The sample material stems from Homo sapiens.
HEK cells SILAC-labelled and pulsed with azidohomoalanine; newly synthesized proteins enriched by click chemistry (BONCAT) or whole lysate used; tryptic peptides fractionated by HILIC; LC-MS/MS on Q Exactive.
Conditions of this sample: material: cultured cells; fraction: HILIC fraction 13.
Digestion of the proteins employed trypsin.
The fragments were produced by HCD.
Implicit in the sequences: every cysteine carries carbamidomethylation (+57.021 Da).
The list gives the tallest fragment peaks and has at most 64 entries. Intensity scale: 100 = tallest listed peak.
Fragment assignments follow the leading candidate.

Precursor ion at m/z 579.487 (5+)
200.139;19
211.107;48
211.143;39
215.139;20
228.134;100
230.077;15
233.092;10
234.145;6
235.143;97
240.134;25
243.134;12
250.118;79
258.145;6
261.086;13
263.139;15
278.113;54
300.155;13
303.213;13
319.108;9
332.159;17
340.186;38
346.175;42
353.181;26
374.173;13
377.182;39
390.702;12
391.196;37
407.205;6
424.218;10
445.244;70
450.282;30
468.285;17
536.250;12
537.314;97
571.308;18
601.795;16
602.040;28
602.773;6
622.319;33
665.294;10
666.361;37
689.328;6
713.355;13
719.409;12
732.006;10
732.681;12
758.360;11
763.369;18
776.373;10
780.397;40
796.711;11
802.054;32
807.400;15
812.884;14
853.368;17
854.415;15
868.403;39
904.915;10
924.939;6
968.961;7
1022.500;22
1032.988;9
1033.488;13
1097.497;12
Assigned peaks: 303.213 = y2, 450.282 = y3, 537.314 = y4, 666.361 = y5, 780.397 = y6, 390.702 = y6++, 1022.500 = y9, 904.915 = y15++, 1032.988 = y17++, 1097.497 = y18++, 732.006 = y18+++, 802.054 = y20+++, 228.134 = b2, 391.196 = b3, 763.369 = y6-NH3, 211.107 = b2-NH3, 374.173 = b3-NH3, 200.139 = a2, 230.077 = int. DGG, 340.186 = int. PLE, 377.182 = int. NYV, 1033.488 = y17++ isotope
Call: LNYVPLEKQEEERQDGGQNESFKR (confidence 99%)
Cleavages seen: 12 of 23
Source protein: Probable ATP-dependent RNA helicase DDX46 (DDX46, Q7L014)
Residues: 908-931
Taxon: Homo sapiens
Precursor neutral mass: 2892.399 Da